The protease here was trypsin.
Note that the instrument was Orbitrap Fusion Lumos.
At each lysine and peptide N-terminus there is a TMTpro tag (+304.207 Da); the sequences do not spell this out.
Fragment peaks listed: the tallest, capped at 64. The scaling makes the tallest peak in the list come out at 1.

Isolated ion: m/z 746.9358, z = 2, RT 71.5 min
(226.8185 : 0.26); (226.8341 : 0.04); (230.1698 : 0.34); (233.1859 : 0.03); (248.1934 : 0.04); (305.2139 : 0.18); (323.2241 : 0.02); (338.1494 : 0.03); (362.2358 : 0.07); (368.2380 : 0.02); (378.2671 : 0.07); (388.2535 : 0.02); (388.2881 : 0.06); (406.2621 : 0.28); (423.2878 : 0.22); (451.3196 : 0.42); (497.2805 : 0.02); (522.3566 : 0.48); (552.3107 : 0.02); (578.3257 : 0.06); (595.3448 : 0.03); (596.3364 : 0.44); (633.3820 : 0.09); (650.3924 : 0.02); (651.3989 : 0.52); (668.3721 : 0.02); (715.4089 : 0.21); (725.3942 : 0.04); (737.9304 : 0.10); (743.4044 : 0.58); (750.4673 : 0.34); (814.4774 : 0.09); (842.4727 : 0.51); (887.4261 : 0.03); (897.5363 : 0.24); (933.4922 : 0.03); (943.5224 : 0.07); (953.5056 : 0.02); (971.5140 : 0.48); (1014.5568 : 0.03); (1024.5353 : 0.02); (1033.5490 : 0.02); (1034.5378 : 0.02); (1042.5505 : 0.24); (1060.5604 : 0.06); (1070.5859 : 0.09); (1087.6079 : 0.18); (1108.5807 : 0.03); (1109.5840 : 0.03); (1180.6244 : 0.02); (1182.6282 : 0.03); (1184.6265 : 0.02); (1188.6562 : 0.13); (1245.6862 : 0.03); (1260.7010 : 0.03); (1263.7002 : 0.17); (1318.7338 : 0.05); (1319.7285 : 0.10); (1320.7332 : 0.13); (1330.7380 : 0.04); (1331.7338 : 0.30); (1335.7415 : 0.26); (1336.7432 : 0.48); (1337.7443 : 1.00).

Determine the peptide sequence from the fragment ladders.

The neutral mass of the precursor (m/z 746.9358, 2+) is 1491.857 Da.

y ions read from the C-terminal end; the starting point is water plus a proton (19.018):
y1 451.3196: +432.3018 = K(+304.21)
y2 522.3566: +71.0370 = A
y3 651.3989: +129.0423 = E
y4 750.4673: +99.0684 = V
y5 897.5363: +147.0690 = F
y6 1087.6079: +190.0716 = W(+3.99)
From the last y ion to the whole peptide (MH+): 405.26 = T with the terminal +304.21

b ions read from the N-terminal end; the starting point is a proton (1.007):
b1 406.2621: +405.2548 = T with the terminal +304.21
b2 596.3364: +190.0743 = W(+3.99)
b3 743.4044: +147.0680 = F
b4 842.4727: +99.0683 = V
b5 971.5140: +129.0413 = E
b6 1042.5505: +71.0365 = A
From the final b ion to the whole peptide (MH+ minus water): 432.30 = K(+304.21)

The peptide in the match is TW(+3.99)FVEAK, at 1491.858 Da by calculation.

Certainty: 90%
Fragment assignments: tag ion = 305.2139; int W(+3.99)F = 338.1494; a1 = 378.2671; b1 = 406.2621; y1 = 451.3196; y2 = 522.3566; b2-H2O = 578.3257; b2 = 596.3364; y3 = 651.3989; a3 = 715.4089; b3-H2O = 725.3942; parent-H2O^2+ = 737.9304; b3 = 743.4044; y4 = 750.4673; a4 = 814.4774; b4 = 842.4727; y5 = 897.5363; a5 = 943.5224; b5-H2O = 953.5056; b5 = 971.5140; a6 = 1014.5568; b6-H2O = 1024.5353; b6 = 1042.5505; y6-NH3 = 1070.5859; y6 = 1087.6079